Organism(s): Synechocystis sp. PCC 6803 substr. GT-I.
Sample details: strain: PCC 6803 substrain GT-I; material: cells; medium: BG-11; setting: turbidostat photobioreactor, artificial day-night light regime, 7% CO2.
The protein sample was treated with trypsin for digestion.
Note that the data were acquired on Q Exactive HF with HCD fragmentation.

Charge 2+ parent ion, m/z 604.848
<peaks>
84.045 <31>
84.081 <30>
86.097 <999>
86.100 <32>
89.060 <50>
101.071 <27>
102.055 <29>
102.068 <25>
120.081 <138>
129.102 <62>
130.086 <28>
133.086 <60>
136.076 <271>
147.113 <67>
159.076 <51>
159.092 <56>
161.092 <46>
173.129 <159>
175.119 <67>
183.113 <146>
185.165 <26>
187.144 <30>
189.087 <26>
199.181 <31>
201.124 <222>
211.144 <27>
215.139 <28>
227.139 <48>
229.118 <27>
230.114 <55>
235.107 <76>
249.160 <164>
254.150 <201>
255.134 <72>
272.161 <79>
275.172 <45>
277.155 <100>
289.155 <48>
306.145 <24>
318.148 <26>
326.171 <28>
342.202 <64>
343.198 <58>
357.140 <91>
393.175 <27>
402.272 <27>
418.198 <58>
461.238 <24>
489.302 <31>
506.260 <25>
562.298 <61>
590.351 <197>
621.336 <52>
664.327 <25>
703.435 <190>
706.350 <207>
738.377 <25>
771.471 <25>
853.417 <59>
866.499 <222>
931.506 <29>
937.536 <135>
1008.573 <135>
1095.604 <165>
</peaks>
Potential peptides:
1. ISAAYITSALAK (0.99)
Modifications: none
Formula: C55H93N13O17
Calculated mass: 1207.6812 Da
Share of listed intensity explained: 72%
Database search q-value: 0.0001
Protein: Probable branched-chain-amino-acid aminotransferase (ilvE, P54691)
Residues: 157-168
Neutral mass: 1207.681 Da
Residues whose order the peaks leave open: A9-A11
Fragment matches: L/I immonium = 86.097; Y immonium = 136.076; y8 = 866.499; b2 = 201.124; b3-H2O = 254.150; y6 = 590.351; y7 = 703.435; y11 = 1095.604; internal-YI-CO = 249.160; a2 = 173.129; b2-H2O = 183.113; y9 = 937.536; y10 = 1008.573; internal-YI = 277.155; b3 = 272.161; internal-AY = 235.107; y1 = 147.113; y1-H2O = 129.102; b4 = 343.198; internal-SAA = 230.114; internal-SA = 159.076; internal-TS-CO = 161.092; y5 = 489.302; internal-IT-CO = 187.144; K-NH3 immonium = 84.081; y1-NH3 = 130.086; internal-IT = 215.139; internal-SAAY = 393.175; y4 = 402.272; internal-TS = 189.087; b5 = 506.260; internal-AAY = 306.145